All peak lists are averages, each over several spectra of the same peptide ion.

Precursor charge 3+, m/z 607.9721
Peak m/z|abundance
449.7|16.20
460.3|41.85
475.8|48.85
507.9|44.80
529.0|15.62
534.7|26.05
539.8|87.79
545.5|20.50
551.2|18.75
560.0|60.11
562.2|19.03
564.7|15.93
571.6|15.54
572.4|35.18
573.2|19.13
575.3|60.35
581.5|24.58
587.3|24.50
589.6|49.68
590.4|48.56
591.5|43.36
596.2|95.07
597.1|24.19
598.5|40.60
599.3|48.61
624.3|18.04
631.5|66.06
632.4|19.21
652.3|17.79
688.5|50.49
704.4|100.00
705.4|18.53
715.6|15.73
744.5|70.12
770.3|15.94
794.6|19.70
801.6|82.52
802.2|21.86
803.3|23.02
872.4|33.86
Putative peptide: GYPEIALQFVEDPSTR
Est. probability: 0.99
PTMs: none
Formula: C82H124N20O27
Intensity explained: 52%
Backbone bonds with an ion: 9 of 15
Protein match: Putative coatomer subunit alpha (SPBPJ4664.04, Q96WV5)
Protein's organism: Schizosaccharomyces pombe
Order taken from the database: G1-Y2, P3-E4, I5-A6, P13-R16
Ion assignments:
460.3  y4
575.3  y5
704.4  y6
803.3  y7
475.8  y8++
539.8  y9++
596.2  y10++
688.5  y12++
801.6  y14++
744.5  b7
872.4  b8
560.0  b10++
624.3  b11++
705.4  y6 13C

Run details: The sample was prepared from Schizosaccharomyces pombe. Fragmentation technique: CID. The fragment scans are low resolution (about ±0.5 m/z).